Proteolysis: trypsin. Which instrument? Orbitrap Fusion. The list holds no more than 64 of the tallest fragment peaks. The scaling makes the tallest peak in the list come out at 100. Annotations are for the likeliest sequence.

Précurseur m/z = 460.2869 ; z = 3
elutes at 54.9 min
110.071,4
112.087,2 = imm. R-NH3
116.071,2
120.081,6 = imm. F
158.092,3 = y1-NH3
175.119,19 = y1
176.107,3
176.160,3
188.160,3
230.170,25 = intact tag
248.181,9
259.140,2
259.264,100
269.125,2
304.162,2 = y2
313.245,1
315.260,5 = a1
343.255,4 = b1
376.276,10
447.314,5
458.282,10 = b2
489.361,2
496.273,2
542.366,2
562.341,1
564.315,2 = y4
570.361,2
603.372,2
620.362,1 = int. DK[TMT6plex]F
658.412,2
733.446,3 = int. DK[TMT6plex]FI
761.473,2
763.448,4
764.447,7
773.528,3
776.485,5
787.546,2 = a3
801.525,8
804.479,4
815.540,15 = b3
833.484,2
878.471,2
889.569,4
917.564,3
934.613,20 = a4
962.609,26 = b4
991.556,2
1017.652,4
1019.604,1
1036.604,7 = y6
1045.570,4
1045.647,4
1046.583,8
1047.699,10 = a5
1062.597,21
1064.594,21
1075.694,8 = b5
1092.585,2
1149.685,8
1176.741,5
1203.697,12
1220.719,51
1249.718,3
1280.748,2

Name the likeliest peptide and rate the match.
[TMT6plex]-IDK[TMT6plex]FIER
Assignment confidence: 0.99

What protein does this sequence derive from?
Uncharacterized protein YxkF (yxkF, P94359), residues 266 to 272.

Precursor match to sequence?
Error +0.2 ppm vs. calculated m/z 460.2868.

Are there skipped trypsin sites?
After K3; 1 in total.

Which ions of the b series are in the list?
b1, b2, b3, b4 and b5.